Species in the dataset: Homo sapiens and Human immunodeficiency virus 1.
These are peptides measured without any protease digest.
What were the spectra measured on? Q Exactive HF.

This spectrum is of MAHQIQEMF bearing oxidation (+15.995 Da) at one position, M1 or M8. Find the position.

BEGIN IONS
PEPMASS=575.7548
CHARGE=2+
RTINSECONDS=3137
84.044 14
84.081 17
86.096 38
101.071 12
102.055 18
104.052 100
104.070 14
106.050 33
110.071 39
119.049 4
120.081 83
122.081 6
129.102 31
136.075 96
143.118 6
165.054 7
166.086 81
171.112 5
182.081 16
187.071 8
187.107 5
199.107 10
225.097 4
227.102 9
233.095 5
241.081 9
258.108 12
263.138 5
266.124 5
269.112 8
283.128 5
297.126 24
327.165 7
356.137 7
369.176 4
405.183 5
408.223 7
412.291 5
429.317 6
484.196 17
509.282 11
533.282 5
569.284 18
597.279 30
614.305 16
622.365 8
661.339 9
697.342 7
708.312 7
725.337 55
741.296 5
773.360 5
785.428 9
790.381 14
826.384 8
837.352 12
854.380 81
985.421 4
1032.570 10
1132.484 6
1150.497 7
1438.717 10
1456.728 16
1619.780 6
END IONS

Compatible with b(5) at 597.279, b(6) at 725.337 and b(7) at 854.380: M1. Not compatible: M8. M[Oxidation]AHQIQEMF, modified at M1.

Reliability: 99%
Fragment matches: 84.044 imm. E-H2O, 86.096 imm. L/I, 101.071 imm. Q, 102.055 imm. E, 104.052 imm. M, 110.071 imm. H, 120.081 imm. F, 166.086 y(1), 258.108 int(QE), 266.124 int(HQ), 297.126 y(2), 356.137 b(3), 484.196 b(4), 533.282 b(5)-CH4SO, 569.284 a(5), 597.279 b(5), 661.339 b(6)-CH4SO, 697.342 a(6), 708.312 b(6)-NH3, 725.337 b(6), 790.381 b(7)-CH4SO, 826.384 a(7), 837.352 b(7)-NH3, 854.380 b(7), 985.421 b(8), 1150.497 p